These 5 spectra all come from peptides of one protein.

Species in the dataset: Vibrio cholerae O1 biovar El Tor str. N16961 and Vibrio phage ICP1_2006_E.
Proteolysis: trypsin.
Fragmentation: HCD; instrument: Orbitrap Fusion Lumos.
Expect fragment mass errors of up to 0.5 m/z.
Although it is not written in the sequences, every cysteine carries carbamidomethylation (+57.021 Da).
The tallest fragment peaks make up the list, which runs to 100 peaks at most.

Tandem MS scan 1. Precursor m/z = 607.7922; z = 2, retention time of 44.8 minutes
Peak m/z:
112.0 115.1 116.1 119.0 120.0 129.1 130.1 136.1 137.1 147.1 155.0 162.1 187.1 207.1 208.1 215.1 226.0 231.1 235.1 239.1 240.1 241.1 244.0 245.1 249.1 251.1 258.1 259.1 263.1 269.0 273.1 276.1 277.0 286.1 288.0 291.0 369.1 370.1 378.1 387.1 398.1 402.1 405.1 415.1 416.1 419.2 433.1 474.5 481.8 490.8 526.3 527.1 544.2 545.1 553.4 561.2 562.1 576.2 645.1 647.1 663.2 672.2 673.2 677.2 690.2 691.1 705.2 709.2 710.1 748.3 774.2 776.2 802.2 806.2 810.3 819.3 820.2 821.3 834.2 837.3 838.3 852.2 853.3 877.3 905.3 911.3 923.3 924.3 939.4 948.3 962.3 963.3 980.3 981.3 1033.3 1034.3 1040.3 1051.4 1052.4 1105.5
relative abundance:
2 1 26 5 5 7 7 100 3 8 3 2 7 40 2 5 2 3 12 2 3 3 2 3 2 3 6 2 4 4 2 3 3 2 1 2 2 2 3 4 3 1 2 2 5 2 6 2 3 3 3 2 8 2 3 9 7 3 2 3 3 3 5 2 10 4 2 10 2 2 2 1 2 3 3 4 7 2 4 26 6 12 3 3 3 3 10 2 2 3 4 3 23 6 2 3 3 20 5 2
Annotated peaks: y1 at 147.1; y2 at 276.1; y3 at 405.1; y4 at 561.2; y5 at 690.2; y6 at 837.3; y7 at 980.3; y8 at 1051.4; b2 at 235.1; b3 at 378.1; b6 at 810.3; y1-H2O at 129.1; y2-H2O at 258.1; y3-H2O at 387.1; y4-NH3 at 544.2; y5-H2O at 672.2; y5-NH3 at 673.2; y6-H2O at 819.3; y6-NH3 at 820.2; y7-H2O at 962.3; y8-H2O at 1033.3; y8-NH3 at 1034.3; a2 at 207.1; a7 at 911.3; a8 at 1040.3; imm F at 120.0; y4-NH3 iso1 at 545.1; y5 iso1 at 691.1; y6-NH3 iso1 at 821.3; y6 iso1 at 838.3; y7 iso1 at 981.3; y8 iso1 at 1052.4
Peptide matches: {"YAE[+14.0157]FEREEK": "probable"}

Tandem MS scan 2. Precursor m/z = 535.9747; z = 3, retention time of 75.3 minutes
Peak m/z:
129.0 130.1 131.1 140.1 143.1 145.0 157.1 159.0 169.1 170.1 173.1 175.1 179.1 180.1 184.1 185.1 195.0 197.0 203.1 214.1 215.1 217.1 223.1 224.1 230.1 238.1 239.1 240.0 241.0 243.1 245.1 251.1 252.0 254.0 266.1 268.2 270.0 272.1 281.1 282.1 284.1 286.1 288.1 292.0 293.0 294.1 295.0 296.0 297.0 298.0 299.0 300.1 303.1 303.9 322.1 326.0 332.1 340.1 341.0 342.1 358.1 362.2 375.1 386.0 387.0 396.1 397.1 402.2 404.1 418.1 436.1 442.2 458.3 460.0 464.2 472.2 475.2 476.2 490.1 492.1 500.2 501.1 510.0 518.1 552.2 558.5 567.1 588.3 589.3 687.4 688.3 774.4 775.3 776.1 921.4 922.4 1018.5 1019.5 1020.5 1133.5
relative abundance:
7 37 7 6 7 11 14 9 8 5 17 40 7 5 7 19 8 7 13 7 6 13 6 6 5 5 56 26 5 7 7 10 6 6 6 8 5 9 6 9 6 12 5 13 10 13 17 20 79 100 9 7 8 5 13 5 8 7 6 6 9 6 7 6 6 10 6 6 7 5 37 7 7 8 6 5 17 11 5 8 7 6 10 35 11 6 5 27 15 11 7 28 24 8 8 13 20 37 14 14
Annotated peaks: y1 at 175.1; y2 at 303.1; y3 at 404.1; y4 at 475.2; y6 at 687.4; y7 at 774.4; y8 at 921.4; b2 at 203.1; b4 at 375.1; y1-H2O at 157.1; b2-H2O at 185.1; b3-H2O or y2-NH3 at 286.1; y9++ or b10++ at 510.0; y5 or b6 at 588.3; b10 or y9 at 1018.5
Peptide matches: {"TTTAVNPFSVLATKR": "secure"}

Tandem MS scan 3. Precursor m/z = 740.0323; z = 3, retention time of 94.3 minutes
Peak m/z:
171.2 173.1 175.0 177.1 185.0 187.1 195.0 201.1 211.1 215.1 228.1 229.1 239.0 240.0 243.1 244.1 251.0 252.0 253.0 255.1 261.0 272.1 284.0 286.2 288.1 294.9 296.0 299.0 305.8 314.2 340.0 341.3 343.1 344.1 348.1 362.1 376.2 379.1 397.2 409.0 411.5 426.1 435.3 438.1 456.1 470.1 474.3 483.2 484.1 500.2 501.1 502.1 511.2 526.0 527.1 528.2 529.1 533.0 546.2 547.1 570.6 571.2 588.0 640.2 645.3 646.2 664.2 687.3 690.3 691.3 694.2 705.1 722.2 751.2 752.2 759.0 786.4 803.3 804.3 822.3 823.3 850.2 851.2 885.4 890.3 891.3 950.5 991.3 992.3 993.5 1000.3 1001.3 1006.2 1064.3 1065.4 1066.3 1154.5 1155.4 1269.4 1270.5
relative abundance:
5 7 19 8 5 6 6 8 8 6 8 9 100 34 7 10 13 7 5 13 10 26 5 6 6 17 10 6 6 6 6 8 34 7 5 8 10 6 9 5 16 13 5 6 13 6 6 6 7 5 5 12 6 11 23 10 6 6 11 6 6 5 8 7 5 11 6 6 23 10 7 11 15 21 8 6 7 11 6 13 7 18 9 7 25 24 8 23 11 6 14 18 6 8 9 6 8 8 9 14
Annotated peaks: y1 at 175.0; y2 at 272.1; y3 at 343.1; y4 at 456.1; y5 at 527.1; y6 at 690.3; y7 at 803.3; y8 at 890.3; y9 at 991.3; y10 at 1154.5; y11 at 1269.4; b2 at 228.1; b6 at 694.2; b7 at 751.2; b7++ at 376.2; b8 at 850.2; b10 at 1064.3; y4-H2O at 438.1; b2-NH3 at 211.1; a8 at 822.3; y5 iso1 at 528.2; y6 iso1 at 691.3; b7 iso1 at 752.2; y7 iso1 at 804.3; b8 iso1 at 851.2; y9 iso1 at 992.3
Peptide matches: {"ARM[+15.9949]GDFGVVDYTSLM[+31.9898]ALAPR": "probable"}

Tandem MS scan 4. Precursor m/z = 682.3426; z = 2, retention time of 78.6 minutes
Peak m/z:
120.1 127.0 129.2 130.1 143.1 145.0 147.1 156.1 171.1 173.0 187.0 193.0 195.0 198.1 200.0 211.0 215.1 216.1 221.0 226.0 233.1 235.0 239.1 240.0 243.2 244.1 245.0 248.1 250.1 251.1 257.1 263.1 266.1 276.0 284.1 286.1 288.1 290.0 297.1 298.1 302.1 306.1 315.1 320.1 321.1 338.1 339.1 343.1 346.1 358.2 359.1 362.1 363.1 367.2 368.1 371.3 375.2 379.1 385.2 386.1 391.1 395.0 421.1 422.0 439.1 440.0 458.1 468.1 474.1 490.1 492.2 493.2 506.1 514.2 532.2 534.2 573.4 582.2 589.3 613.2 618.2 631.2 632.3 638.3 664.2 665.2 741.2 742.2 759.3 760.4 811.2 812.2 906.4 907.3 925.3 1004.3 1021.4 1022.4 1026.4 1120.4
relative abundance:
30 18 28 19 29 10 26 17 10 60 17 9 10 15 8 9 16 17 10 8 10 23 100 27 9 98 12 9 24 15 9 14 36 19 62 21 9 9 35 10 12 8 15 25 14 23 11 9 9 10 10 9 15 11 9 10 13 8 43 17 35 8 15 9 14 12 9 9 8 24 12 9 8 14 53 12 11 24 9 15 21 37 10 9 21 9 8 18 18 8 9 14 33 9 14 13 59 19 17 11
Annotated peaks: y1 at 147.1; y2 at 284.1; y3 at 385.2; y4 at 532.2; y5 at 631.2; y6 at 759.3; y7 at 906.4; y8 at 1021.4; y9 at 1120.4; b2 at 173.0; b3 at 244.1; b4 at 343.1; b5 at 458.1; y2-H2O at 266.1; y3-H2O at 367.2; y4-H2O at 514.2; y6-H2O at 741.2; b3-H2O at 226.0; a2 at 145.0; a3 at 216.1; a4 at 315.1; imm F at 120.1; y5 iso1 at 632.3; y6 iso1 at 760.4; y7 iso1 at 907.3; y8 iso1 at 1022.4
Peptide matches: {"GDAVDFQVFTHK": "secure"}

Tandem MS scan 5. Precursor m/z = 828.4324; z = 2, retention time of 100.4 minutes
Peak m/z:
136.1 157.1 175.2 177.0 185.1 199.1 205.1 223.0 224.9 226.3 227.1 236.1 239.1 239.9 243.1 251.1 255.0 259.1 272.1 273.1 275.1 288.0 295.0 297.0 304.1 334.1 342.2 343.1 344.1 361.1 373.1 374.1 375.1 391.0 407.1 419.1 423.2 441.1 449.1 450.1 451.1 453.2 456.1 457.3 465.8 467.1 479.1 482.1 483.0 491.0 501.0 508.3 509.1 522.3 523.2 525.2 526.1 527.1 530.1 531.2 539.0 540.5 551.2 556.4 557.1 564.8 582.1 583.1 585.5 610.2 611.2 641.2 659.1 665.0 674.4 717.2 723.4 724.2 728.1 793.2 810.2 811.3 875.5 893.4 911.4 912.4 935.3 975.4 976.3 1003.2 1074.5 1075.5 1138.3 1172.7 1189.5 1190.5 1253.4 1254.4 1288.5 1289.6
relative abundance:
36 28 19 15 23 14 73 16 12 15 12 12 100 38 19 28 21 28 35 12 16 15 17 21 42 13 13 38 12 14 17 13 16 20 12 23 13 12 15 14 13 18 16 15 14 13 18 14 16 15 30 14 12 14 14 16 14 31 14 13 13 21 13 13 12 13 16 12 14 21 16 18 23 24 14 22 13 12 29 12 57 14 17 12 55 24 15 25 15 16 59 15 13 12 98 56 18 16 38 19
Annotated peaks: y1 at 175.2; y2 at 272.1; y3 at 343.1; y5 at 527.1; y6 at 674.4; y9 at 975.4; y11 at 1253.4; b2 at 205.1; b3 at 304.1; y2-NH3 at 255.0; a2 at 177.0; a4 at 375.1; imm Y at 136.1; y9 iso1 at 976.3; y11 iso1 at 1254.4
Peptide matches: {"FGVVDYTSLM[+15.9949]ALAPR": "secure"}

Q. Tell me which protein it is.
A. Putative major head protein (ORF122, F1D1E5, Vibrio phage).

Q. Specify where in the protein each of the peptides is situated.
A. ARMGDFGVVDYTSLMALAPR (2-21), FGVVDYTSLMALAPR (7-21), YAEFEREEK (44-52), TTTAVNPFSVLATKR (174-188), GDAVDFQVFTHK (241-252).

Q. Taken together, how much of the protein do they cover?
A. Sequence coverage is 17% (56 of 339 residues).